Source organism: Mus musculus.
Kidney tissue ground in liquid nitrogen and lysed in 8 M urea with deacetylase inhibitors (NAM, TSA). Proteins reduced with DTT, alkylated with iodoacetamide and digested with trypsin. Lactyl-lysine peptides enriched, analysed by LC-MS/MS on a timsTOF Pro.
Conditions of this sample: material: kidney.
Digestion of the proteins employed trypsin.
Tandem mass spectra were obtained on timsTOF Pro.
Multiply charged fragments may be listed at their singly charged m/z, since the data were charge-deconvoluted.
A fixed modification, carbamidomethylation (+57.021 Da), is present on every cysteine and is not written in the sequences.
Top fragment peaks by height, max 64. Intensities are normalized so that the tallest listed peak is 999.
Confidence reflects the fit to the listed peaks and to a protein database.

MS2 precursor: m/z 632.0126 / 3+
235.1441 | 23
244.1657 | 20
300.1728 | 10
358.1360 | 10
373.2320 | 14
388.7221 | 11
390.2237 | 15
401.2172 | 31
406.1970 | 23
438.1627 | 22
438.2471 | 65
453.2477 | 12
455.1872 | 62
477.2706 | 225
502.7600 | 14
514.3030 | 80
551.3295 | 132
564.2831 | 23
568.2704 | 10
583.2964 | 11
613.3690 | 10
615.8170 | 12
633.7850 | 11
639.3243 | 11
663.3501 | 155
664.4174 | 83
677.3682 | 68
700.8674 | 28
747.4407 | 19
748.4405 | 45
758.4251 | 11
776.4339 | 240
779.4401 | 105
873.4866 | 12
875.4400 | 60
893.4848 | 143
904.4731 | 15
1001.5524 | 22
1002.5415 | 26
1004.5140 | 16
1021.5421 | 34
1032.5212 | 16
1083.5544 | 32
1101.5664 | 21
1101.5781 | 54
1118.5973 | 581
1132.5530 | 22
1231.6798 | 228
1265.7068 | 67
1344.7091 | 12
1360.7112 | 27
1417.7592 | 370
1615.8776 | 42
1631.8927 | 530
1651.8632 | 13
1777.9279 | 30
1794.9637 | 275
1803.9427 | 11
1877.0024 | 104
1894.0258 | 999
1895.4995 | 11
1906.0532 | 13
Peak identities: a(2) at 235.1441, y(2) at 244.1657, internal WL at 300.1728, internal QND at 358.1360, b(5)²⁺ at 388.7221, y(7)²⁺ at 390.2237, internal K(hib)W at 401.2172, y(4) at 438.2471, internal LPQN at 453.2477, internal PQND at 455.1872, b(3) at 477.2706, y(9)-NH3²⁺ at 502.7600, internal K(hib)WL at 514.3030, y(5) at 551.3295, internal YK(hib)W at 564.2831, internal PQNDL at 568.2704, b(9)²⁺ at 615.8170, b(4) at 663.3501, y(6) at 664.4174, internal YK(hib)WL at 677.3682, y(12)-NH3²⁺ at 700.8674, a(5) at 748.4405, b(5)-H2O at 758.4251, b(5) at 776.4339, y(7) at 779.4401, b(6) at 873.4866, y(8) at 893.4848, b(7) at 1001.5524, y(9)-NH3 at 1004.5140, y(9) at 1021.5421, y(10)-NH3 at 1101.5664, y(10) at 1118.5973, y(11) at 1231.6798, y(12) at 1417.7592, y(13) at 1631.8927, y(14)-NH3 at 1777.9279, y(14) at 1794.9637, p at 1894.0258
Shortlist:
#1 VYK(hib)WLPQNDLLGHPK [favoured, 75%]
#2 none of these [outside chance, 25%]